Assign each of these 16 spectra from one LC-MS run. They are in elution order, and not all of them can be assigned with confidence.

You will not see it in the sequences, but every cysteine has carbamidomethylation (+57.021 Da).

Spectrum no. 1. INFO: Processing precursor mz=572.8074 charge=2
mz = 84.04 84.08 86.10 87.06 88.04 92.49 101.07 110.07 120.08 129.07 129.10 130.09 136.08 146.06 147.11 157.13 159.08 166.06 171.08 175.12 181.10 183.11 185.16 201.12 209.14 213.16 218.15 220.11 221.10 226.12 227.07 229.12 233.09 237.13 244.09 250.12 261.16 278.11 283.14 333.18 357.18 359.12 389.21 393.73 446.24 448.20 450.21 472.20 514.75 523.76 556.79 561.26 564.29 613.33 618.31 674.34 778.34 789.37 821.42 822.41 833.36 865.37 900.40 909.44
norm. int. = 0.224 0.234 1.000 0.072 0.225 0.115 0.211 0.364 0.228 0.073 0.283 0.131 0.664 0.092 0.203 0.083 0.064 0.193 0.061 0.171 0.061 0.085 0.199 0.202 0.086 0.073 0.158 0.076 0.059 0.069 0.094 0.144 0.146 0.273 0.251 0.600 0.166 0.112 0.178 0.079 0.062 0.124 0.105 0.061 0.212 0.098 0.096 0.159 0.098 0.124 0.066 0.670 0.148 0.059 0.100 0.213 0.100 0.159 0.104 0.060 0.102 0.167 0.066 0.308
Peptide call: none found
Neutral mass: 1143.600 Da

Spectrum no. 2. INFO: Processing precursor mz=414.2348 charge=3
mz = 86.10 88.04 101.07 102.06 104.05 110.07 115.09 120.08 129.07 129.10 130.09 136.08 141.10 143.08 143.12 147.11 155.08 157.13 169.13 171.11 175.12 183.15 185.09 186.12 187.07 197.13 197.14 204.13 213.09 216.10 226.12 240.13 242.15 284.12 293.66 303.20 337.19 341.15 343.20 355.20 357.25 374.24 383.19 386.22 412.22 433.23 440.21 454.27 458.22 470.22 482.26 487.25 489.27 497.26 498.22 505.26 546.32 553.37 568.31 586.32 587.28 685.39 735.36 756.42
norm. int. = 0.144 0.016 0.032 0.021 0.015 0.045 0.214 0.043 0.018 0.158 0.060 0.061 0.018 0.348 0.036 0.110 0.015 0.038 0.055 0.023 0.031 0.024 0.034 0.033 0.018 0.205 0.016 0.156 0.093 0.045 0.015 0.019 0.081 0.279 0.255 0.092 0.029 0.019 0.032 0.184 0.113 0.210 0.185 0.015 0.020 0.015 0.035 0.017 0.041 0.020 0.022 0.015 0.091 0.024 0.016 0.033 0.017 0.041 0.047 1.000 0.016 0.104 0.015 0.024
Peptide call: SPSPKAETPAKK [highly likely, 90%]
Share of listed intensity explained: 9% | Source protein: Marker of proliferation Ki-67 (mki67, A0A671VH02) | Location: 473-484 | Neutral mass: 1239.683 Da
Peaks accounted for:
ion	m/z
y1-H2O	129.10
y1	147.11
y1-NH3	130.09
b6	568.31
b2	185.09
b5	497.26
Imm-E	102.06
b5-H2O(2+)	240.13

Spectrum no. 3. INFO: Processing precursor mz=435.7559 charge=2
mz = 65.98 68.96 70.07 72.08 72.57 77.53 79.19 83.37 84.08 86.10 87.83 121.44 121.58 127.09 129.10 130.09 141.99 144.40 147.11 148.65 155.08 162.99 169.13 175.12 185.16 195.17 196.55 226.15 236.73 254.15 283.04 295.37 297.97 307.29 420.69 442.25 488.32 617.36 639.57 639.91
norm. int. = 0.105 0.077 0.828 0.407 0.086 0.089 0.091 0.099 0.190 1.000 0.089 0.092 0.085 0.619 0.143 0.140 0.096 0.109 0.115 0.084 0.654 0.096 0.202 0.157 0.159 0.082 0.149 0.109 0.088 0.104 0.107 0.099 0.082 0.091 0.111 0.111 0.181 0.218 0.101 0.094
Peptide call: GPVEVTIR [highly likely, 95%]
Share of listed intensity explained: 57% | Source protein: GMP reductase (GMPR2, A0A671UPA9) | Location: 320-327 | Neutral mass: 869.497 Da
Peaks accounted for:
ion	m/z
Imm-L/I	86.10
Imm-P	70.07
b2	155.08
a2	127.09
Imm-V	72.08
y5	617.36
y4	488.32
y1	175.12
a3	226.15
b3	254.15

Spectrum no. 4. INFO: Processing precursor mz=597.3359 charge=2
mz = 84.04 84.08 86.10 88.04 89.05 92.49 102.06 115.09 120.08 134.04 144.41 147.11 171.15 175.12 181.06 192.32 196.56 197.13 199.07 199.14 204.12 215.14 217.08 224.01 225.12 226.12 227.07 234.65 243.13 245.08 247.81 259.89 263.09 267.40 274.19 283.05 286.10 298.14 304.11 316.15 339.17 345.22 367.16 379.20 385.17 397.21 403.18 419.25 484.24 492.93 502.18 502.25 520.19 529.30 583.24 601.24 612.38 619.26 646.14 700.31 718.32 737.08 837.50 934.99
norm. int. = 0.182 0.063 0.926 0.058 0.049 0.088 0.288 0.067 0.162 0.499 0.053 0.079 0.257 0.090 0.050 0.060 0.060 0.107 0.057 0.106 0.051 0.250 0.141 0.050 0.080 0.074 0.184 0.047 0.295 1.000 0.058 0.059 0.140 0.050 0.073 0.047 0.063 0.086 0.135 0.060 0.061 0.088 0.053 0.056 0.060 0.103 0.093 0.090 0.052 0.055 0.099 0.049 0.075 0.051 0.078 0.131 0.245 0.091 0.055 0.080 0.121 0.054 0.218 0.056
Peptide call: EINPQGPIAVR [almost certain, 99%]
Share of listed intensity explained: 35% | Source protein: AU RNA binding protein/enoyl-CoA hydratase (AUH, A0A671Y2S1) | Location: 267-277 | Neutral mass: 1192.657 Da
Peaks accounted for:
ion	m/z
Imm-L/I	86.10
b2	243.13
a1	102.06
a2	215.14
y6	612.38
y8	837.50
Imm-E-H2O	84.04
y8(2+)	419.25
y1	175.12
y3	345.22
b2-H2O	225.12
y2	274.19
b3-H2O	339.17

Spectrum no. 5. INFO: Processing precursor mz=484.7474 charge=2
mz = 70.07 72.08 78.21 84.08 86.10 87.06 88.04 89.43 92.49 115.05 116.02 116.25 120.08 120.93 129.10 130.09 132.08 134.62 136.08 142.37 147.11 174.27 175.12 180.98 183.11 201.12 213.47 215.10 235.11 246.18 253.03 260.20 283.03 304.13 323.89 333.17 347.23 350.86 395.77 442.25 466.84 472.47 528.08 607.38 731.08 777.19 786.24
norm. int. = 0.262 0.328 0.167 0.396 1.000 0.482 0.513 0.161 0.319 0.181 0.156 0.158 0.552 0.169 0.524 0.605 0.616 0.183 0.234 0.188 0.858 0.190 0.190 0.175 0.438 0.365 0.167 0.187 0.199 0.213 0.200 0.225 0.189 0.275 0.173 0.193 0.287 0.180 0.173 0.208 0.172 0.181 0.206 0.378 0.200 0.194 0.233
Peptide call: no peptide assigned
Neutral mass: 967.480 Da

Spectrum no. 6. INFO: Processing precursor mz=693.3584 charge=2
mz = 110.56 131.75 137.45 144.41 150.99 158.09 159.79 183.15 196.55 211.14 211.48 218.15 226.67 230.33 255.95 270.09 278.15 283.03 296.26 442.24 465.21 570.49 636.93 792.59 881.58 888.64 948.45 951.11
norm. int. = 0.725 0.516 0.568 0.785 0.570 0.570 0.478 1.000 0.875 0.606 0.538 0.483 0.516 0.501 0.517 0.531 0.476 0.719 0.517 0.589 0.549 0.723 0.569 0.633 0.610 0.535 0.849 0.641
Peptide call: LPINTNGTAEPMK [highly likely, 90%]
Share of listed intensity explained: 17% | Source protein: Complement component c3a, duplicate 5 (LOC115591460, A0A671XMM3) | Location: 413-425 | Neutral mass: 1384.702 Da
Peaks accounted for:
ion	m/z
a2	183.15
y9	948.45
b2	211.14
y2	278.15

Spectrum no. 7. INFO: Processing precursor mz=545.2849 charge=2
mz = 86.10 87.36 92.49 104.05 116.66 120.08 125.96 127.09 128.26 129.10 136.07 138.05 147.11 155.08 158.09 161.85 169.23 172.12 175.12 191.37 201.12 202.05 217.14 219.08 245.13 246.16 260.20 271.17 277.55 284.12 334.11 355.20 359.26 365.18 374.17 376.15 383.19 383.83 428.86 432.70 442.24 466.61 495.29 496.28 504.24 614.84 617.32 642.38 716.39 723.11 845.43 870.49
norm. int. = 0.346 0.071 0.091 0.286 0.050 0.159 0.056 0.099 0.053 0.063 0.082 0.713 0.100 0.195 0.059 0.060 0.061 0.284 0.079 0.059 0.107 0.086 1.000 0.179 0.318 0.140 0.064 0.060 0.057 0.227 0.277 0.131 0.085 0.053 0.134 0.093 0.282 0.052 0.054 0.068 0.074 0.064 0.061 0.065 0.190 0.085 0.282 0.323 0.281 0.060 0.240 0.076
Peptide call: MLEVIEEAR [almost certain, 99%]
Share of listed intensity explained: 41% | Source protein: Probable imidazolonepropionase (AMDHD1, A0A671WWB4) | Location: 169-177 | Neutral mass: 1088.555 Da
Peaks accounted for:
ion	m/z
a2	217.14
Imm-L/I	86.10
b2	245.13
Imm-M	104.05
y5	617.32
y6	716.39
y7	845.43
y4	504.24
y2	246.16
b3	374.17
y1	175.12
y1-NH3	158.09

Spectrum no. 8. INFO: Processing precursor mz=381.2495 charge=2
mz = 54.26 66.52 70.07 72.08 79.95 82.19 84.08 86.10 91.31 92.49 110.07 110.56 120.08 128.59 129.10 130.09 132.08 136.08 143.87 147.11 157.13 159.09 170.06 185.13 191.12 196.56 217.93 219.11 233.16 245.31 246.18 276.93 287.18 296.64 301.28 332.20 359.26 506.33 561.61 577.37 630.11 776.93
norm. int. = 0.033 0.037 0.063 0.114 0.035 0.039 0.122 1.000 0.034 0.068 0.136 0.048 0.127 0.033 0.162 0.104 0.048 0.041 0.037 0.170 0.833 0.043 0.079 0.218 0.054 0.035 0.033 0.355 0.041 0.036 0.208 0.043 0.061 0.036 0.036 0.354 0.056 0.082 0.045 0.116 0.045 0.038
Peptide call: ALAFLVK [highly likely, 85%]
Share of listed intensity explained: 77% | Source protein: N-acetyltaurine hydrolase (PTER, A0A671VWX0) | Location: 280-286 | Neutral mass: 760.484 Da
Peaks accounted for:
ion	m/z
Imm-L/I	86.10
a2	157.13
internal AF	219.11
internal LAF	332.20
b2	185.13
y2	246.18
y1	147.11
y1-H2O	129.10
Imm-F	120.08
Imm-K-NH3	84.08
y5	577.37
Imm-V	72.08
y1-NH3	130.09
y4	506.33
y3	359.26
internal AF-CO	191.12

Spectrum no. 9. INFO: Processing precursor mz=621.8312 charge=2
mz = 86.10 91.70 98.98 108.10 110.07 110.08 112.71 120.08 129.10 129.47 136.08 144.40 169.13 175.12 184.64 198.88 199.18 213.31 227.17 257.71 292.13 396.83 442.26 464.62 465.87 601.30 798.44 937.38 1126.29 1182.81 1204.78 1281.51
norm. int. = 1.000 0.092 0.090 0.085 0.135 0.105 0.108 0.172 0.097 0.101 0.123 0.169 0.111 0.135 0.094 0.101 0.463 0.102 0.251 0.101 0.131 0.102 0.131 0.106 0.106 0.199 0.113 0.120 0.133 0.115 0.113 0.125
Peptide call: no confident match
Neutral mass: 1241.648 Da

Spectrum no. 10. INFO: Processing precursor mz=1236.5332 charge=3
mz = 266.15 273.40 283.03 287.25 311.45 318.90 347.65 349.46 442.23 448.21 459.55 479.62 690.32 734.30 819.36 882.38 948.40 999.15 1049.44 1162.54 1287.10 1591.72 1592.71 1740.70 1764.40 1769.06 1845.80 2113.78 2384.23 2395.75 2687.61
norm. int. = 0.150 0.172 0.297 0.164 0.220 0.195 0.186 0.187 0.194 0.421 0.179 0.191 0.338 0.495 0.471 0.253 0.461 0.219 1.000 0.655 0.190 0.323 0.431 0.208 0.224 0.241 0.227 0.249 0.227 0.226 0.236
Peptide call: TEPAECNGAAAEEAATADTGAQSDNLLTEENQSEGR [about even, 60%]
Neutral mass: 3706.578 Da
Peaks accounted for:
ion	m/z
y9	1049.44
y10	1162.54
y7	819.36
y8	948.40
y14+i	1592.71
y4	448.21
y6	690.32
y14	1591.72

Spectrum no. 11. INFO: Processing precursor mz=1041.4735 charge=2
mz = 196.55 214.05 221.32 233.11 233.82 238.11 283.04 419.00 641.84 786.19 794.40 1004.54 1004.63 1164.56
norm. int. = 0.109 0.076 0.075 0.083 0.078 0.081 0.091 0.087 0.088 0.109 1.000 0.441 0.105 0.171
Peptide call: GWGTNCELCPLPGTTQYK [about even, 60%]
Neutral mass: 2080.932 Da
Peaks accounted for:
ion	m/z
y7	794.40
y9	1004.54
y10	1164.56

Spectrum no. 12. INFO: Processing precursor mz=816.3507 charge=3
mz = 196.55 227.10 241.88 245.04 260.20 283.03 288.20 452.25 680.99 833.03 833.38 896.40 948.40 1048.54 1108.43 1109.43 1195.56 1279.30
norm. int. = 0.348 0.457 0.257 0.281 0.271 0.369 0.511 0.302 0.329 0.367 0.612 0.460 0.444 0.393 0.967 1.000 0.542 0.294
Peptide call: VEVMHDGQWGTVCDDEWDLR [highly likely, 90%]
Share of listed intensity explained: 49% | Neutral mass: 2446.030 Da
Peaks accounted for:
ion	m/z
y8+i	1109.43
y8	1108.43
y6	833.38
y2	288.20
b8	896.40
y7	948.40

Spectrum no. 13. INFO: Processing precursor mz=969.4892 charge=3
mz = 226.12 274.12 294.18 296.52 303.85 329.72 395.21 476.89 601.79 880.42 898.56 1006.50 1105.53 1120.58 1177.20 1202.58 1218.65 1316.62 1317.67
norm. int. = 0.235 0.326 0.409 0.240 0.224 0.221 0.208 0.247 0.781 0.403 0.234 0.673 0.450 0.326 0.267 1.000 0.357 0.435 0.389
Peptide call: LCPPVPGQALMDLVVNPPQPGEPSHEK [about even, 60%]
Neutral mass: 2905.446 Da
Peaks accounted for:
ion	m/z
y11	1202.58
y11(2+)	601.79
y10	1105.53
y12	1316.62
internal PPV	294.18
y8	880.42
b2	274.12
internal PQ	226.12

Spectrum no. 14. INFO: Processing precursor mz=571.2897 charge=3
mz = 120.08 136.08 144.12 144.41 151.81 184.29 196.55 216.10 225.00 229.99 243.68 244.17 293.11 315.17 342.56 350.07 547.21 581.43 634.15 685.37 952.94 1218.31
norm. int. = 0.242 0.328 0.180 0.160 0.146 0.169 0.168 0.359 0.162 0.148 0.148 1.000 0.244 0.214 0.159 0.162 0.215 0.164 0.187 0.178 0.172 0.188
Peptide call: TNVLYELAQYASDPK [about even, 60%]
Neutral mass: 1710.847 Da
Peaks accounted for:
ion	m/z
y2	244.17
b2	216.10
Imm-Y	136.08
b3	315.17

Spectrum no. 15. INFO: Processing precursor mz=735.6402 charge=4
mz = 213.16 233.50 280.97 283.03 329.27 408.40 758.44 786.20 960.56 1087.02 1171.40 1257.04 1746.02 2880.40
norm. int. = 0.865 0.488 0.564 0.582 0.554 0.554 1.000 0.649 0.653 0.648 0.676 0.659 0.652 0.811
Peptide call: VLATGCIPLTMGGDHTIAYPILQAVAEK [about even, 60%]
Neutral mass: 2938.532 Da
Peaks accounted for:
ion	m/z
y7	758.44
b2	213.16

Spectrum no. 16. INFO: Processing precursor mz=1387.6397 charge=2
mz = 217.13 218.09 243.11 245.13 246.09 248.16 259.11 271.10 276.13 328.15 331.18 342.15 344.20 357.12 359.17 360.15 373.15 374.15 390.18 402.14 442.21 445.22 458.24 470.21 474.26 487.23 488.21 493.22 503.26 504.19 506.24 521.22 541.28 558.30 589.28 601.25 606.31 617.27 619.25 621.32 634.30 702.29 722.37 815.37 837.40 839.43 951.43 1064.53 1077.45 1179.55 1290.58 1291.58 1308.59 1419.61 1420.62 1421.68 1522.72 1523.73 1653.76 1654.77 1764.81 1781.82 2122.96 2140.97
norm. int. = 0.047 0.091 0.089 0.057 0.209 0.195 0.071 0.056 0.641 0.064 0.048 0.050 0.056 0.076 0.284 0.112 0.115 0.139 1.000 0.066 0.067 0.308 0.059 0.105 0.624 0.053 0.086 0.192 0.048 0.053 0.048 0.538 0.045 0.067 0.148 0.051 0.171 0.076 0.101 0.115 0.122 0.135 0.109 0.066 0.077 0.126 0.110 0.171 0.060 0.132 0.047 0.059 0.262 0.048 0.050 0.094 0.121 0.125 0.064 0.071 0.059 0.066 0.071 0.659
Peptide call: FQNMIPFDQMTIEDLNDTFPETK [almost certain, 99%]
Share of listed intensity explained: 81% | Neutral mass: 2773.265 Da
Peaks accounted for:
ion	m/z
b3	390.18
y18	2140.97
b2	276.13
y4	474.26
b4	521.22
internal NMI	359.17
y11	1308.59
internal NM	246.09
y2	248.16
a4	493.22
y9	1064.53
a5	606.31
internal QNM	374.15
y10	1179.55
y13+i	1523.73
b5	634.30
y13	1522.72
b3-NH3	373.15
y5	621.32
internal PFD	360.15
y8	951.43
y6	722.37
internal PFDQM	619.25
y12	1421.68
internal NM-CO	218.09
internal QN	243.11
internal PFDQ	488.21
y7	837.40
b5-NH3	617.27
y18-H2O	2122.96
y14+i	1654.77
b2-NH3	259.11
y15	1781.82
internal PET	328.15
y14	1653.76
y15-NH3	1764.81
y11-NH3	1291.58
internal PF	245.13
b4-NH3	504.19
internal QNMI	487.23
internal PF-CO	217.13
y11-H2O	1290.58

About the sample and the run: The origin of the sample is Sparus aurata. Label-free shotgun proteomics of gilthead seabream liver to characterise the hepatic stress response. Three separate trials (overcrowding, repeated net handling with air exposure, and hypoxia) each compared a control group with a challenged group in triplicate tanks, with two fish sampled per tank. Digested with trypsin. Recorded on Q Exactive.